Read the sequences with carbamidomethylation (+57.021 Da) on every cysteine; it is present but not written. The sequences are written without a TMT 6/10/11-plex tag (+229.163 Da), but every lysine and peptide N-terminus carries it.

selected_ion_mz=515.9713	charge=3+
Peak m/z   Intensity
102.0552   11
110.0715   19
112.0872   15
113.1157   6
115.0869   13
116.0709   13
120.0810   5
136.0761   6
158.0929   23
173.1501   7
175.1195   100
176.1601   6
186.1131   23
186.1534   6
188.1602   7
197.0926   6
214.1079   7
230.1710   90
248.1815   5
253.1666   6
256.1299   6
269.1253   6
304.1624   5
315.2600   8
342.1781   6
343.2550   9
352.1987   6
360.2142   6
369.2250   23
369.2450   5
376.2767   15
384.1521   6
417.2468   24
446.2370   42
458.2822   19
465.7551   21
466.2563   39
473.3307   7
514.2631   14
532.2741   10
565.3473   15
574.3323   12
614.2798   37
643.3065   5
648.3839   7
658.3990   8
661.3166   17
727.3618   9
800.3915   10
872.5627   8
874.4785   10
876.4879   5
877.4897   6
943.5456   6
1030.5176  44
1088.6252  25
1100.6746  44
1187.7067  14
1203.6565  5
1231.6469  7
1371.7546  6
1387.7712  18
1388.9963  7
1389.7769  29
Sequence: IDGKLDSPSR - high, 99%
Elemental formula: C61[13C]8H118N16[15N]2O21
Calculated mass: 1544.8928 Da
Precursor mass error: -0.5 ppm
Intensity explained: 41%
Bond coverage: 6 of 9
Source protein: Phospholipid transfer protein C2CD2L (C2CD2L, O14523)
Location: 458-467
Explained peaks: y1+ at 175.1195, cleaved tag at 230.1710, b6+ at 1100.6746, y4+ at 446.2370, y8+ at 1088.6252, y1-NH3+ at 158.0929, b2+ at 458.2822, Imm-R-NH3 at 112.0872, b7+ at 1187.7067, b1+ at 343.2550, b4+ at 872.5627, a1+ at 315.2600, y3-NH3+ at 342.1781, y9+ at 1203.6565

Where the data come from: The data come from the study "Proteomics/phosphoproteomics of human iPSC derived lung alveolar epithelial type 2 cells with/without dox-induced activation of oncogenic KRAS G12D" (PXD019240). Sample species: Homo sapiens. The sample: strain: iPSC line with NKX2-1 GFP and SFTPC tdTomato reporters; material: iPSC-derived alveolar epithelial type 2 cells; genotype: doxycycline-inducible KRAS G12D in AAVS1; extract: whole proteome; tmt mix: doxycycline vs vehicle. Proteolytic enzyme: trypsin. Note that the instrument was Q Exactive HF-X. Processing: isotope clusters collapsed and converted to charge 1; other peaks left as measured.